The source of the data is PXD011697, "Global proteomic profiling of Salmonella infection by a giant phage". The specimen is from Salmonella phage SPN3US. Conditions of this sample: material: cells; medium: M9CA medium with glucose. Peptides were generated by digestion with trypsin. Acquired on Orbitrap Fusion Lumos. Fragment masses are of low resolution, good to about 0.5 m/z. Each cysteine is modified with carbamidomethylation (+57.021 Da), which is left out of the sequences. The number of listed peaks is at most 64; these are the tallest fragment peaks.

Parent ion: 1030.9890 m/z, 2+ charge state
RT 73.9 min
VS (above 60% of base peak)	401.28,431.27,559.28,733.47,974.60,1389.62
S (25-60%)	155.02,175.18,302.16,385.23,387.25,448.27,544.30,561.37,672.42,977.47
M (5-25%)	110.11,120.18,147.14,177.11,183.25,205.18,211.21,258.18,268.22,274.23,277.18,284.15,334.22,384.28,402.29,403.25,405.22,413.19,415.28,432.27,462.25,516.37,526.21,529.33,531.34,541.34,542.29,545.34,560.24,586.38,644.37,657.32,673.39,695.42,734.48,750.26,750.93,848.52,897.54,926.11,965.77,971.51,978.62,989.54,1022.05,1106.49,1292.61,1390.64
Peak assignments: 175.18 -> y1+; 401.28 -> y3+; 529.33 -> y4+; 586.38 -> y5+; 733.47 -> y6+; 848.52 -> y7+; 977.47 -> y8+; 1106.49 -> y9+; 1292.61 -> y10+; 1389.62 -> y11+; 695.42 -> y11++; 897.54 -> y14++; 926.11 -> y15++; 974.60 -> y16++; 211.21 -> b2+; 268.22 -> b3+; 415.28 -> b4+; 544.30 -> b5+; 672.42 -> b6+; 384.28 -> y3-NH3+; 526.21 -> b5-H2O+; 183.25 -> a2+; 387.25 -> a4+; 516.37 -> a5+; 644.37 -> a6+; 1022.05 -> precursor-H2O++; 120.18 -> F immonium; 402.29 -> y3+ M+1; 545.34 -> b5+ M+1; 673.39 -> b6+ M+1; 734.48 -> y6+ M+1; 978.62 -> y8+ M+1; 1390.64 -> y11+ M+1
Peptide: IPGFEQPWEEDFGKPER
Probability: 99%
Molecular formula: C95H133N23O29
Calculated monoisotopic mass: 2059.9640 Da
Precursor mass error: -0.2 ppm
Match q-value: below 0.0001
Residues whose order the peaks leave open: P15-E16